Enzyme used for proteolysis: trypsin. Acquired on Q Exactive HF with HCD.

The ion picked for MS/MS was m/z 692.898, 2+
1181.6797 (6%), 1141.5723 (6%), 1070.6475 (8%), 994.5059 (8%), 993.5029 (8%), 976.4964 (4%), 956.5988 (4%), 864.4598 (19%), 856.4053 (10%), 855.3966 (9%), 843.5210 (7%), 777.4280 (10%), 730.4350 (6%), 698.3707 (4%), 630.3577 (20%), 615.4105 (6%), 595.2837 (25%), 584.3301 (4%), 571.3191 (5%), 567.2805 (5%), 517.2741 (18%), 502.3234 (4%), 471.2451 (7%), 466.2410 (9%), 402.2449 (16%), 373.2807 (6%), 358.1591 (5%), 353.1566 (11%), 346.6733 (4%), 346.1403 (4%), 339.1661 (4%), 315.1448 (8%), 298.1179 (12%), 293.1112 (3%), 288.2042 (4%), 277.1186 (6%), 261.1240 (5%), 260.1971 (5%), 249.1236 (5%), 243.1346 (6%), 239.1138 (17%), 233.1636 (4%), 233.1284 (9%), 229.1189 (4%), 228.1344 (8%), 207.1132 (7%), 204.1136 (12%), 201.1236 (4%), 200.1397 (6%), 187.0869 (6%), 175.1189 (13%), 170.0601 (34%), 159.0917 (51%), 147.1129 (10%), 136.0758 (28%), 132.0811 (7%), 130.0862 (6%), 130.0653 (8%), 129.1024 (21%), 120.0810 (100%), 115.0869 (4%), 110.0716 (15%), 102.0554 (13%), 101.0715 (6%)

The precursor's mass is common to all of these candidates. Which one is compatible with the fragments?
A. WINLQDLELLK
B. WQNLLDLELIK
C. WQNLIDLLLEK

B. Matched ions (b and y): 6 for A, 10 for B and 8 for C.

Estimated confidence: high, 99%
Peaks accounted for:
  101.0715 immonium Q
  102.0554 immonium E
  129.1024 y1-18
  130.0862 y1-17
  147.1129 y1
  159.0917 immonium W
  260.1971 y2
  298.1179 b2-17
  315.1448 b2
  358.1591 int. DLE
  373.2807 y3
  471.2451 int. LDLE
  502.3234 y4
  615.4105 y5
  730.4350 y6
  843.5210 y7
  956.5988 y8
  994.5059 b8-18
  1070.6475 y9
  1181.6797 y10-17